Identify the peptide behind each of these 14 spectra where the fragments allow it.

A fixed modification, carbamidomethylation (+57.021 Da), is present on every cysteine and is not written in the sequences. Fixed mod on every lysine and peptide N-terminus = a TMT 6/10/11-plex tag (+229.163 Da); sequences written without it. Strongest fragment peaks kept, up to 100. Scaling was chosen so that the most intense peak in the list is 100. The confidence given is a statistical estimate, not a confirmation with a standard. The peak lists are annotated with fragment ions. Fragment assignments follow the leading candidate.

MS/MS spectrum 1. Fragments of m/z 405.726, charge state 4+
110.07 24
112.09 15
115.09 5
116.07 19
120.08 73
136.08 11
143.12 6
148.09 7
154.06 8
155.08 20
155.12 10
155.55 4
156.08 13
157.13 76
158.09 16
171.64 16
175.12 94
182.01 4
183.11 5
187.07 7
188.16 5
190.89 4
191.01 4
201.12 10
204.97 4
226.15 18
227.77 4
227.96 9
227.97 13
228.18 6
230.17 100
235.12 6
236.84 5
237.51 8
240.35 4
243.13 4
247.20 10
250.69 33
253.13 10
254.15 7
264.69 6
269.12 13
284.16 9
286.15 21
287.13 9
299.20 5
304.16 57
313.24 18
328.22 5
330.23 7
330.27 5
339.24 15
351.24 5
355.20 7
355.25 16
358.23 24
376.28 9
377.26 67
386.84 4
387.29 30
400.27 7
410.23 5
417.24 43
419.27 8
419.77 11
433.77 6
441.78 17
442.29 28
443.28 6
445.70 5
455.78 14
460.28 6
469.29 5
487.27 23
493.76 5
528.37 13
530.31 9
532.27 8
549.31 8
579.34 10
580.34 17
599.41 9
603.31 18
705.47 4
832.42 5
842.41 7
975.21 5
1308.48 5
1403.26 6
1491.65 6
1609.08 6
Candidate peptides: not identified
Neutral mass: 1618.875 Da

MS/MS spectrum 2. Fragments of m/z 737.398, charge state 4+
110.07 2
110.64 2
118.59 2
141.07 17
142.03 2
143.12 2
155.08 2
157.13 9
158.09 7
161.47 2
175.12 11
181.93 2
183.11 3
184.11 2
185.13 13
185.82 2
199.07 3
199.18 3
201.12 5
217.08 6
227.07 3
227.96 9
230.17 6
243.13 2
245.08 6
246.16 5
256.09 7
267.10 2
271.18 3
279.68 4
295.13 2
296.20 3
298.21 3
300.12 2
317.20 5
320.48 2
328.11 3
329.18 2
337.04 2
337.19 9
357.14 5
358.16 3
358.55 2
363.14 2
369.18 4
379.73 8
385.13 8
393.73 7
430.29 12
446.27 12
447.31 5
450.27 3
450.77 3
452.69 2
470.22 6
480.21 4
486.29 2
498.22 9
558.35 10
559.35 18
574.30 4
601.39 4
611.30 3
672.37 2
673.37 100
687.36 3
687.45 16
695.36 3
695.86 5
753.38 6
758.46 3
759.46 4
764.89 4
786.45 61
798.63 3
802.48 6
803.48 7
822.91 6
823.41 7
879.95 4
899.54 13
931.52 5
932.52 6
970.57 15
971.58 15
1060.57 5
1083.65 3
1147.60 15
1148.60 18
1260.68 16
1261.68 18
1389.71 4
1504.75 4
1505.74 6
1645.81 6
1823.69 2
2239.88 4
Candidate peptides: unknown
Neutral mass: 2945.563 Da

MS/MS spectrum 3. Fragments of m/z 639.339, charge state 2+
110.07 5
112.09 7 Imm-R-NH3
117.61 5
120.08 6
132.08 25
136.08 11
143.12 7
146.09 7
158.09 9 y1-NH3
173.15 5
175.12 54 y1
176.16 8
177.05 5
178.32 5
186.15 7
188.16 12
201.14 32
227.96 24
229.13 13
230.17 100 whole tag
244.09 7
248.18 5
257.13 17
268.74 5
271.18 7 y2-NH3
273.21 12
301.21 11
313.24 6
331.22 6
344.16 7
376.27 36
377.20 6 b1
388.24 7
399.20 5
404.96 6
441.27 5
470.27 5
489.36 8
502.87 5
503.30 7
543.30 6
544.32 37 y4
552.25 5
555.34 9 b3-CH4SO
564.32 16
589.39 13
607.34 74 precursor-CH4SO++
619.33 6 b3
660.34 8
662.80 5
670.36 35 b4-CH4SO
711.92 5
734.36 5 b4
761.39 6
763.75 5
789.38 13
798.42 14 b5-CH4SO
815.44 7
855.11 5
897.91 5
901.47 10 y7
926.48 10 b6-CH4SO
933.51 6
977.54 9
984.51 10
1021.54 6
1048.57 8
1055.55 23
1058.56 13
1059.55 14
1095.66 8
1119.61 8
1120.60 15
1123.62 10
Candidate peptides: {"M[Oxidation]EIDQQLR": 0.35}
Neutral mass: 1276.663 Da

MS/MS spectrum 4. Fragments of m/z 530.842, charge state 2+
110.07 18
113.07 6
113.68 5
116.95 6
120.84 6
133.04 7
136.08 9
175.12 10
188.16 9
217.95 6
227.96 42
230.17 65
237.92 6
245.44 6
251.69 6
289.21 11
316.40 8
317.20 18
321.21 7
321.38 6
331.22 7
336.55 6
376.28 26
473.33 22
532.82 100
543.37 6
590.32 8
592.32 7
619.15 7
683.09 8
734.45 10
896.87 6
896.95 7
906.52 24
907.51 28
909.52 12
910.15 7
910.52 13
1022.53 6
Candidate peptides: not identified
Neutral mass: 1059.669 Da

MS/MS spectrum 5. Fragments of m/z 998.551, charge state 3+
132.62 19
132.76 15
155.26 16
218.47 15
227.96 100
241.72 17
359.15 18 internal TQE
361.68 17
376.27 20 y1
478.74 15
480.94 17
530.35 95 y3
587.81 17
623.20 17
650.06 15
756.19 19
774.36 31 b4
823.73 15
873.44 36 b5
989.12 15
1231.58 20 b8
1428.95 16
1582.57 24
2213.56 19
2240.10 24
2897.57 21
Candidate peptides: {"MYSYVTQELVDVVNANLPVVPGK": 0.60}
Neutral mass: 2992.631 Da

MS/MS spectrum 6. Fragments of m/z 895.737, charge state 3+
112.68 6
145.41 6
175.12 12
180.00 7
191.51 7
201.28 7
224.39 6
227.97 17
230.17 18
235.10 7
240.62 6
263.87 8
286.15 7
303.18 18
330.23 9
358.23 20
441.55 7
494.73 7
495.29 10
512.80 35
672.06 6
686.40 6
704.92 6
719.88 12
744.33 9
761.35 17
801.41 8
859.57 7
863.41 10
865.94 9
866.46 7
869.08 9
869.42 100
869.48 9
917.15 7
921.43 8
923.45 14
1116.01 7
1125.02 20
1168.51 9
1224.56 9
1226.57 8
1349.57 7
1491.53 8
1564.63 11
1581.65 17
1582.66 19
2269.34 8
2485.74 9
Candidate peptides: no peptide assigned
Neutral mass: 2684.189 Da

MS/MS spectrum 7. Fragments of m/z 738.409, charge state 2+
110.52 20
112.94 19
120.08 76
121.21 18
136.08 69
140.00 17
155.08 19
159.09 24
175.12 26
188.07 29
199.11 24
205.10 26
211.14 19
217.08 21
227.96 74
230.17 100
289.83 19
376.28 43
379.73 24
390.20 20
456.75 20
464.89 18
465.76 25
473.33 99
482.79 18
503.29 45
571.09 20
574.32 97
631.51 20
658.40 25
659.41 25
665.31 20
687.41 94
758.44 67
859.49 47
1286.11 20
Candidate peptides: no reliable match
Neutral mass: 1474.803 Da

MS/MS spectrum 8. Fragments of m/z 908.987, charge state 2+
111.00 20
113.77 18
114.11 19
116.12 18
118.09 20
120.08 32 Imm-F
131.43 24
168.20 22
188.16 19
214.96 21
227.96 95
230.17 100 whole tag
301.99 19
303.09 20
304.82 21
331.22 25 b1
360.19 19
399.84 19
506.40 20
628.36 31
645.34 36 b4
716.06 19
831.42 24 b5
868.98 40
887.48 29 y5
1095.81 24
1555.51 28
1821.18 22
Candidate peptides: {"TQADWVNSFYK": 0.80}
Neutral mass: 1815.959 Da

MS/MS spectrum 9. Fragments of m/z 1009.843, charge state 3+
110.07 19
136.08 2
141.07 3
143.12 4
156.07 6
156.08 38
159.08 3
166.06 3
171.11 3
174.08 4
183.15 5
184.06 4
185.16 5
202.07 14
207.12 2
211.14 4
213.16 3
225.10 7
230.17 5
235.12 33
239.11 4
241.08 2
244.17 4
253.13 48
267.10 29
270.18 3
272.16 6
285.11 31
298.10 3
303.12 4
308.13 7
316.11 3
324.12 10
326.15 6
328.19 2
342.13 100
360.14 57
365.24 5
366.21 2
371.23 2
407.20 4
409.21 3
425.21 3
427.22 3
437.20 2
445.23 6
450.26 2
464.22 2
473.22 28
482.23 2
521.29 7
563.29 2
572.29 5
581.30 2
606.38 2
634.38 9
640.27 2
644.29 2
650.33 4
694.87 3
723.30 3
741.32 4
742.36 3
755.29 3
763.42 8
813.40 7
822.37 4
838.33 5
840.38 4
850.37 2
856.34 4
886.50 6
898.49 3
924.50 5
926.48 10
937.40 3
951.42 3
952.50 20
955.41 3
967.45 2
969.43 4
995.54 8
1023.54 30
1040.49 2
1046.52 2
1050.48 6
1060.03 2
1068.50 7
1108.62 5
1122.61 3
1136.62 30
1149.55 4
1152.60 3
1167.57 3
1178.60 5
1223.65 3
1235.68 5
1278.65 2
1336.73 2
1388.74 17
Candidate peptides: unidentified
Neutral mass: 3026.507 Da

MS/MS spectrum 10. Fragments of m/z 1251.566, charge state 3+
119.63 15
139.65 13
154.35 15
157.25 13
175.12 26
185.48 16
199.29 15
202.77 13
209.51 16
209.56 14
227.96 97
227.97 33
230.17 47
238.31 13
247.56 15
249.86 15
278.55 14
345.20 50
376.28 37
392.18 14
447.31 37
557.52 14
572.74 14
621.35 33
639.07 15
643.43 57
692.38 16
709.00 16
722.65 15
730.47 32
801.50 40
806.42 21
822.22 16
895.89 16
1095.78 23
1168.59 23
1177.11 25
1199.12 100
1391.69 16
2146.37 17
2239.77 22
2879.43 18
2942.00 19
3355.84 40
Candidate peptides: no reliable match
Neutral mass: 3751.676 Da

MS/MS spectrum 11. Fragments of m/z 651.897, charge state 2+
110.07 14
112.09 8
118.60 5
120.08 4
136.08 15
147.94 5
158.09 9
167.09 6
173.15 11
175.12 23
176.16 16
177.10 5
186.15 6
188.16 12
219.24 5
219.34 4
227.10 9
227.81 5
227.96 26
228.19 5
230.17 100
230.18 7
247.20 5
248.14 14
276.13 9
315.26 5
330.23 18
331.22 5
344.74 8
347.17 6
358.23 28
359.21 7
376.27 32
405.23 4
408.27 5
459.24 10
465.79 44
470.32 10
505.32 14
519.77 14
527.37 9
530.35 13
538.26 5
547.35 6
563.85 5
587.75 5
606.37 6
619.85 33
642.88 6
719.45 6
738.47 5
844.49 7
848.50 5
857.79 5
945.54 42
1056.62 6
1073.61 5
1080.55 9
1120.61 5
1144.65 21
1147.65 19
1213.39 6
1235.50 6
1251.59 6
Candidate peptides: not identified
Neutral mass: 1301.779 Da

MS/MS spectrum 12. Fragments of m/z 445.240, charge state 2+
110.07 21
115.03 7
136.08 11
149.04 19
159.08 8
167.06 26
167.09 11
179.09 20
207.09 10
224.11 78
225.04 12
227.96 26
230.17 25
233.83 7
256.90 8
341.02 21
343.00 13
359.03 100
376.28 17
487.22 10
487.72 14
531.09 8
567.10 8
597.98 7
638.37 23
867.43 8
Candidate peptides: no peptide assigned
Neutral mass: 888.465 Da

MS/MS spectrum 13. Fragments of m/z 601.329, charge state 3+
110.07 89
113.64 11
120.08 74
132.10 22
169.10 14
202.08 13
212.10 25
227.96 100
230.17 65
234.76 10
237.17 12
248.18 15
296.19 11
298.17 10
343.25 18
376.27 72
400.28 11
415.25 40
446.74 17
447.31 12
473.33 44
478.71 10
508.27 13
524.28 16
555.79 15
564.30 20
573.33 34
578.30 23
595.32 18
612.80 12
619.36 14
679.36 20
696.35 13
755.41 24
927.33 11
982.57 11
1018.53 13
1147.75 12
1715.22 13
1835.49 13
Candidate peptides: unassigned
Neutral mass: 1800.965 Da

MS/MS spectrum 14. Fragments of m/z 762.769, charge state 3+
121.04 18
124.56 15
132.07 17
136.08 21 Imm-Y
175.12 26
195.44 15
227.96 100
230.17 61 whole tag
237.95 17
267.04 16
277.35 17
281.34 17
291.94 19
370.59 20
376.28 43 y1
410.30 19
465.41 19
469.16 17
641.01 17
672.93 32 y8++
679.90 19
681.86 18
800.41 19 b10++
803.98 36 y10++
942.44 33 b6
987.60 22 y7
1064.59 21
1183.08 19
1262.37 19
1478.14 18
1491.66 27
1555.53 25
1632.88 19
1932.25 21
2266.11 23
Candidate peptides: {"DTAYFDKGENVVIK": 0.85}
PTMs: only the fixed ones | Formula: C96[13C]12H171N20[15N]3O30 | Bonds covered: 5 of 13 | Protein match: Bent, isoform F (bt, D1YSG0) | Neutral mass: 2285.285 Da

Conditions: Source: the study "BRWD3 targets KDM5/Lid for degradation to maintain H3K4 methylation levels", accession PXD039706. Organism(s): Drosophila melanogaster. The proteins underwent trypsin digestion. Instrument = Orbitrap Fusion; fragmentation = HCD.